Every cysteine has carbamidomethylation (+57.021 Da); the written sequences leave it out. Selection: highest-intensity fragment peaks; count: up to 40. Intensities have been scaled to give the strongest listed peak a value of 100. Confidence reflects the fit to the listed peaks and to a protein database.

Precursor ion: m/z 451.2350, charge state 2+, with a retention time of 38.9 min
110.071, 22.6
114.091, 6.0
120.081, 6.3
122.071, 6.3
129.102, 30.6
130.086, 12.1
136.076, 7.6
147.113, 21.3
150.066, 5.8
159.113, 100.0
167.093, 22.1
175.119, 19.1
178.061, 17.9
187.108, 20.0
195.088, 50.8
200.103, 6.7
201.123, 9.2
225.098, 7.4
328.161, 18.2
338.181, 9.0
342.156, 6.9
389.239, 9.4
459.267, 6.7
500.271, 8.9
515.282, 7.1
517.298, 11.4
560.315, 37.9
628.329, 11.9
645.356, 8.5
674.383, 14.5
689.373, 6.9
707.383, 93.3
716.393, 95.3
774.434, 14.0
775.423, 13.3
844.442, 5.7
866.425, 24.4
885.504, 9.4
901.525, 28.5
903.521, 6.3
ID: GHFTINGR
Confidence in the match: 99%
Modifications: none; Molecular formula: C39H60N14O11; Share of listed intensity explained: 34%; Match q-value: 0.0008; Neutral mass: 900.455 Da; Stretches of unproven order: I5-G7
Identified fragments: 707.383 (y(6)), 195.088 (b(2)), 560.315 (y(5)), 110.071 (Imm-H), 167.093 (a(2)), 175.119 (y(1)), 689.373 (y(6)-H2O), 342.156 (b(3)), 459.267 (y(4)), 120.081 (Imm-F), 844.442 (y(7))

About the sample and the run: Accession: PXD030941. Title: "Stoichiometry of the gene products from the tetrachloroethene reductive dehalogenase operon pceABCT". The peptides come from proteins digested with trypsin. Instrument used: Orbitrap Exploris 480.